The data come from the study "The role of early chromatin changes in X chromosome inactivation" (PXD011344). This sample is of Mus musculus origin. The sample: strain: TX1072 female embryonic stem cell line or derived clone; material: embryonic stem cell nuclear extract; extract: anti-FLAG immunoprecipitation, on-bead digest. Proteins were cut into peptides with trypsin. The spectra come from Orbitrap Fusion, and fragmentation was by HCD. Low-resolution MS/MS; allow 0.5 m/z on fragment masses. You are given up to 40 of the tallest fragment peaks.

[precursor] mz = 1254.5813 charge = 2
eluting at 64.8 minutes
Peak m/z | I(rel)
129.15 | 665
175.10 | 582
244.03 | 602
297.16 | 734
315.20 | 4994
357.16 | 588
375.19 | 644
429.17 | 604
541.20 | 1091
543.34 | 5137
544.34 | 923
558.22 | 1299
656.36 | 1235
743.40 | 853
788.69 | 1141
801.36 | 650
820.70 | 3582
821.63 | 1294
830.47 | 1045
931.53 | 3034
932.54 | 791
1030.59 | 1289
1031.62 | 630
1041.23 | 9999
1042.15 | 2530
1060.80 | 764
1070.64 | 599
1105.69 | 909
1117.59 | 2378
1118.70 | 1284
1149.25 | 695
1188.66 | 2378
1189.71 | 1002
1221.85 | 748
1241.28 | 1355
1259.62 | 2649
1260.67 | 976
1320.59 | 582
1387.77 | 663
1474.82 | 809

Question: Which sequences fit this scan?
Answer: NSINEMESESQAASVTSSLPMPAK (almost certain, 99%)

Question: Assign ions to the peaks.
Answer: y(1)-H2O at 129.15 | b(3)-H2O at 297.16 | y(3) or b(3) at 315.20 | b(5)-NH3 at 541.20 | y(5) at 543.34 | y(5) M+1 at 544.34 | b(5) at 558.22 | y(6) at 656.36 | y(7) at 743.40 | b(7)-NH3 at 801.36 | y(8) at 830.47 | y(9) at 931.53 | y(9) M+1 at 932.54 | y(10) at 1030.59 | y(10) M+1 at 1031.62 | y(11) at 1117.59 | y(11) M+1 at 1118.70 | y(12) at 1188.66 | y(12) M+1 at 1189.71 | y(13) at 1259.62 | y(13) M+1 at 1260.67 | b(12) at 1320.59 | y(14) at 1387.77 | y(15) at 1474.82

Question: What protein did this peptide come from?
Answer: NHS-like protein 1 (Nhsl1, Q8CAF4), residues 1114 to 1137.